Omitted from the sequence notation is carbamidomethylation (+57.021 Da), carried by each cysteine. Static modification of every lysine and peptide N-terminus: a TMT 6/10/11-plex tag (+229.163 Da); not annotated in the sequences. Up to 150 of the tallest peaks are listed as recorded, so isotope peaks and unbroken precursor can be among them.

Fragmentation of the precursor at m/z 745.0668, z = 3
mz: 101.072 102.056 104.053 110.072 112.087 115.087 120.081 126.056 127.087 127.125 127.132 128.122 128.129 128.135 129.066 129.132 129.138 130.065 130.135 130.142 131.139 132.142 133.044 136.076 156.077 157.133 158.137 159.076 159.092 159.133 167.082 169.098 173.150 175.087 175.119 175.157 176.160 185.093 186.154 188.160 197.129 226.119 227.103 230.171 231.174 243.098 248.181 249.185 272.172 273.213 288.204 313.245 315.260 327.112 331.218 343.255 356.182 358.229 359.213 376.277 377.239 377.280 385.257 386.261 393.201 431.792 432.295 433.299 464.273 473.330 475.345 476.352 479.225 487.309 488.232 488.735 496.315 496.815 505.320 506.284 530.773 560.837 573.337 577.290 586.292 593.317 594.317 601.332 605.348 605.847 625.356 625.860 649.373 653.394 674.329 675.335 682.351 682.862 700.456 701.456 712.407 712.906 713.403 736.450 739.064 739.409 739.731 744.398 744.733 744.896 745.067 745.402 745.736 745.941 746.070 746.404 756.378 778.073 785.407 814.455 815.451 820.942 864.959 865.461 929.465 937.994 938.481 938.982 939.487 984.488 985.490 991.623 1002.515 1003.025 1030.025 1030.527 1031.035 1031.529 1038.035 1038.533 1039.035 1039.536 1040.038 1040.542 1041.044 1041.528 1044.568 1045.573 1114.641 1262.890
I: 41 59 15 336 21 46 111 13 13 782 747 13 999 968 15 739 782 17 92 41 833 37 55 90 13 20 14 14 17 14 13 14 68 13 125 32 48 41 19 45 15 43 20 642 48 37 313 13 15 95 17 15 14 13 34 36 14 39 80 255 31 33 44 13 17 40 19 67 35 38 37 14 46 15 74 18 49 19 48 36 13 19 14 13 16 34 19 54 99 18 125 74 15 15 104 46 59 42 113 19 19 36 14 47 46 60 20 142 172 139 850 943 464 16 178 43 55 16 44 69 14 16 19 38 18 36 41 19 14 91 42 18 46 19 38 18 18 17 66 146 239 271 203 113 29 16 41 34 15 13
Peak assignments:
ion	m/z
y1+	376.277
y2+	505.320
y3++	431.792
y4+	991.623
y4++	496.315
y5++	560.837
y6++	625.356
y7++	682.862
y8++	739.409
y9++	820.942
y11++	937.994
b1+	359.213
b2+	506.284
b3+	593.317
b4+	756.378
b6+	984.488
b11++	929.465
y2-H2O+	487.309
a1+	331.218
precursor-H2O+++	739.064
precursor+++	745.067
immonium E	102.056
immonium F	120.081
immonium Y	136.076
whole tag	230.171
tag reporter	127.125
tag reporter	127.132
tag reporter	128.122
tag reporter	128.129
tag reporter	128.135
tag reporter	129.132
tag reporter	129.138
tag reporter	130.135
tag reporter	130.142
tag reporter	131.139
tag reporter iso1	132.142
whole tag iso1	231.174
y1+ iso1	377.280
y3++ iso1	432.295
y4++ iso1	496.815
b3+ iso1	594.317
y6++ iso1	625.860
precursor+++ iso1	745.402
precursor+++ iso2	745.736
precursor+++ iso3	746.070
b6+ iso1	985.490
First choice: EFSYLDEEEKEK - 99%
PTMs: only the fixed ones
Calculated mass: 2232.1770 Da
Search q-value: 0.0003
Protein match: DnaJ homolog subfamily C member 2 (DNAJC2, A0A669BPD8)
Protein positions: 224-235

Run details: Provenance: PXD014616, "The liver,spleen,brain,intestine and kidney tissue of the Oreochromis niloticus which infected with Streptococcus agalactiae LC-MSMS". organism=Oreochromis niloticus niloticus. Recorded for this sample: fraction: 5. Proteins were proteolysed with trypsin. The instrument was Q Exactive, and the fragmentation method was HCD.